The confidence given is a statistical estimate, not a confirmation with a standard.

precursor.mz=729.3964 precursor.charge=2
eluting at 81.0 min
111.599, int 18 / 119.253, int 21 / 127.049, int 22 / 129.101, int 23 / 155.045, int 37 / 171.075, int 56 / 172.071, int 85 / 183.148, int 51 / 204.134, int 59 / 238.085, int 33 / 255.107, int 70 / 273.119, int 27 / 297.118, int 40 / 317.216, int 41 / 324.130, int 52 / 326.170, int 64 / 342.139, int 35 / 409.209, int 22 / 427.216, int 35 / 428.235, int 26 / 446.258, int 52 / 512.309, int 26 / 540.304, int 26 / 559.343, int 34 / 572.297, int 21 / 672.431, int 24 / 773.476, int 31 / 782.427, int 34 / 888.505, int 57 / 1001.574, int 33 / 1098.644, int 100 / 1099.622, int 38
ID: GNTSPLDTLIELGK (50%); or GNTSPLDTIIELGK (50%)
Neutral mass: 1456.778 Da
Peak annotations, taking the likeliest candidate: 204.134: y2, 317.216: y3, 446.258: y4, 559.343: y5, 672.431: y6, 773.476: y7, 888.505: y8, 1001.574: y9, 1098.644: y10, 172.071: b2, 273.119: b3, 129.101: y1-H2O, 155.045: b2-NH3, 255.107: b3-H2O, 342.139: b4-H2O, 326.170: PLD internal, 427.216: PLDT internal, 540.304: PLDTL internal

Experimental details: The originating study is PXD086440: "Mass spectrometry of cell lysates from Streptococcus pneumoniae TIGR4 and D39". Organisms in this study: Streptococcus pneumoniae TIGR4 and Streptococcus pneumoniae D39. Recorded for this sample: strain: D39; genotype: wild type; material: cell lysate; extract: size-exclusion fractions 4-5, >10 kDa, SDS-PAGE band. Proteins were digested with trypsin. The peptides were measured on Q Exactive HF.